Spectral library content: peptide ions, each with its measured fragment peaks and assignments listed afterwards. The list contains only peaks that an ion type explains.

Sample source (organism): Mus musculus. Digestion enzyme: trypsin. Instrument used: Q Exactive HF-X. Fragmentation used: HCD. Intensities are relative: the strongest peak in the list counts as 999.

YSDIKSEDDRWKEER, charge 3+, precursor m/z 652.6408
(136.08 999) immonium Y,
(175.12 852) y1,
(223.11 276) a2,
(251.10 138) b2,
(304.16 423) y2,
(348.12 199) b3-H2O,
(366.13 467) b3,
(452.24 232) y6²⁺,
(509.76 896) y7²⁺,
(598.29 429) y14³⁺,
(739.35 904) y11²⁺,
(795.90 384) y12²⁺,
(853.41 593) y13²⁺,
(896.92 396) y14²⁺,
(938.41 121) b8
P(correct): 99%